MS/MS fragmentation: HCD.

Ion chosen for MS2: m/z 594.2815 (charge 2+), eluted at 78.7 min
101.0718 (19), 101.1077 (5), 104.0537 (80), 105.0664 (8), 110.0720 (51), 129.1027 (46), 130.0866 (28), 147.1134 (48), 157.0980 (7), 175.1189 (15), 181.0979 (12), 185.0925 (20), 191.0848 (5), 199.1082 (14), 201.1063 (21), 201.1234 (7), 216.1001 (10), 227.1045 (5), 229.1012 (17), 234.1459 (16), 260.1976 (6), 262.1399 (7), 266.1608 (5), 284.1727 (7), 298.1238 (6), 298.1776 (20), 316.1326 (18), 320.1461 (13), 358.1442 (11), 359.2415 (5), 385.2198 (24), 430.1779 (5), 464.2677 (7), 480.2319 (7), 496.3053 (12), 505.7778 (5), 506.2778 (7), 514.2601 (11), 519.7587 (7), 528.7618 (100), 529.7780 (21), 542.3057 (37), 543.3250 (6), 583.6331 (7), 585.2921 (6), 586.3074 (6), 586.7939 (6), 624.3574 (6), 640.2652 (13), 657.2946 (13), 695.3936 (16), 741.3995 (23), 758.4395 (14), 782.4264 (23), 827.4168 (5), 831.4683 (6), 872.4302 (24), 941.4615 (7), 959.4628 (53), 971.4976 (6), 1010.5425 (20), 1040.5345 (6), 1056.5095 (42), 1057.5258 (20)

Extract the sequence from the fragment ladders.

Precursor m/z 594.2815, charge 2+, neutral mass 1186.548 Da.

y ions, from the C-terminus, starting at water plus a proton (19.018):
y1 147.1134: +128.0956 = K
y2 284.1727: +137.0593 = H
y3 385.2198: +101.0471 = T
y4 514.2601: +129.0403 = possibly E
y6 741.3995: +227.1394 = maybe A + R, or L/I + N, or Q + V; order not shown
y7 872.4302: +131.0307 = M
y8 959.4628: +87.0326 = S
y9 1056.5095: +97.0467 = P
Last y -> MH+ (whole peptide): 131.05 = M

The b-ion series, read from the N-terminus, with a start of 1.007 (one proton):
b2 229.1012: +228.0939 = maybe D + L/I, or E + V, or M + P, or N + N; order not shown
b3 316.1326: +87.0314 = S

Result: MPSM{227.1394}{129.0403}THK, incomplete where a mass is shown.

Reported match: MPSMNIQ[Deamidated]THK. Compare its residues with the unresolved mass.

The gap of 227.1394 is NI, calculated 227.127.
The gap of 129.0403 is Q[Deamidated], calculated 129.043.
Total: 1186.547 Da calculated, 1186.548 Da from the precursor.

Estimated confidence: very likely
Fragment annotation:
101.1077,K immonium
104.0537,M immonium
110.0720,H immonium
129.1027,y1-H2O
130.0866,y1-NH3
147.1134,y1
157.0980,int. PS-CO
185.0925,int. PS
201.1063,a2
229.1012,b2
266.1608,y2-H2O
284.1727,y2
298.1238,b3-H2O
316.1326,b3
385.2198,y3
430.1779,int. PSMN
480.2319,y8(2+)
514.2601,y4
519.7587,y9-H2O(2+)
528.7618,y9(2+)
741.3995,y6
872.4302,y7
941.4615,y8-H2O
959.4628,y8
1056.5095,y9